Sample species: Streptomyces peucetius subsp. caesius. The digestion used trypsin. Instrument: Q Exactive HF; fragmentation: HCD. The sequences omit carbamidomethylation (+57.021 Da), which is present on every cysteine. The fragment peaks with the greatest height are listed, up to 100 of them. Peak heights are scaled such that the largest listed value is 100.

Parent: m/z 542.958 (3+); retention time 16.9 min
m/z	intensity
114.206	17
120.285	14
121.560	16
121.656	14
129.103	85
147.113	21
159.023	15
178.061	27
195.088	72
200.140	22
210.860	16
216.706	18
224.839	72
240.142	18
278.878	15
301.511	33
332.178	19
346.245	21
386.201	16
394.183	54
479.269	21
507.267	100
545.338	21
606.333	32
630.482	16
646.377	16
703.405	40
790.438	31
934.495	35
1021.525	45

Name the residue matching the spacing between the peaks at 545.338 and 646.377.
The spacing of 101.039 matches threonine (T), whose residue mass is 101.048.

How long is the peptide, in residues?
It contains 18 residues.

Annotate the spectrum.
{"147.113": "y1 +K", "346.245": "y3 +AK", "545.338": "y5 +AQ", "646.377": "y6 +T", "703.405": "y7 +G", "790.438": "y8 +S", "934.495": "y10 +GS", "1021.525": "y11 +S", "195.088": "b2 +GH", "394.183": "b5 +AGA", "507.267": "b6 +I", "606.333": "b7 +V", "129.103": "y1-H2O", "479.269": "a6", "200.140": "int AK"}

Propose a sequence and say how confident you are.
GHAGAIVSGSSGTAQAKK (prob. 0.99)